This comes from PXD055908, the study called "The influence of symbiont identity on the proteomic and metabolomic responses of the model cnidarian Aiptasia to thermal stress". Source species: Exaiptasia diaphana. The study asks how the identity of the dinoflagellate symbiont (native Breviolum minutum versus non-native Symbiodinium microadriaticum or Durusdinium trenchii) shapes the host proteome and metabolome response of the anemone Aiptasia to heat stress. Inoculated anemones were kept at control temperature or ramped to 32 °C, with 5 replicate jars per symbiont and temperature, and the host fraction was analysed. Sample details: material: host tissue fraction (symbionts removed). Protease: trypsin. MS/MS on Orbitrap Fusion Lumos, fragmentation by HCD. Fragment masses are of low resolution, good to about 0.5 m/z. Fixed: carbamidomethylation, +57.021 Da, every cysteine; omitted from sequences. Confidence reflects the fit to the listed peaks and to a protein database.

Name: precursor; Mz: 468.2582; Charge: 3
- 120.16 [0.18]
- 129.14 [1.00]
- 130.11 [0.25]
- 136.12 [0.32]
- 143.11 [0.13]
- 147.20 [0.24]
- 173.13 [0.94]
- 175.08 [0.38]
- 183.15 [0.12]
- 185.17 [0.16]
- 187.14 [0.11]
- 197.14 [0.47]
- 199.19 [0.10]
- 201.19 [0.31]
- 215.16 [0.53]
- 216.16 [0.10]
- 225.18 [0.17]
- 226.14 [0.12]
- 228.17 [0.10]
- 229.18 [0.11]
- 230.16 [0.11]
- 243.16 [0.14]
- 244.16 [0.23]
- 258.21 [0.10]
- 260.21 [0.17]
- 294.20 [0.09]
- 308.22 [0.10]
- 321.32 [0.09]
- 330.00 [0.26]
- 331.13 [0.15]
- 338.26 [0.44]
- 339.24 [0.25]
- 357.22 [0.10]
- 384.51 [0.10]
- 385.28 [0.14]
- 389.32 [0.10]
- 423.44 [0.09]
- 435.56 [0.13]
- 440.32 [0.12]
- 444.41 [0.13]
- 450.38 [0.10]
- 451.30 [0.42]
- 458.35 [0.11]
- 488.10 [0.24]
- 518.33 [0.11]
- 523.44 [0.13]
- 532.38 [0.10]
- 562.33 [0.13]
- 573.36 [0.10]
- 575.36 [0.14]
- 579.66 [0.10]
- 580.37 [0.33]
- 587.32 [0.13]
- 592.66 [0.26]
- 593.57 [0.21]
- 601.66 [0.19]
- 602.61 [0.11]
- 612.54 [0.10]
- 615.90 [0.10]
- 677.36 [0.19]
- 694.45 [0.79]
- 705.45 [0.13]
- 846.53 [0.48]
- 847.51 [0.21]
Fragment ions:
ion	m/z
y1 +K	147.20
y2 +L	260.21
y3 +E	389.32
y7	846.53
y8 2+ +K	488.10
b2 +TV	201.19
b4 2+ +EV	215.16
b8 2+	458.35
y1-H2O	129.14
y2-NH3	243.16
b2-H2O	183.15
a2	173.13
y7 isotope	847.51
Top candidate: TVEVKPCTVELK (almost certain)
Modified residues: only the fixed ones; Formula: C61H107N15O20S; Bonds covered: 7 of 11; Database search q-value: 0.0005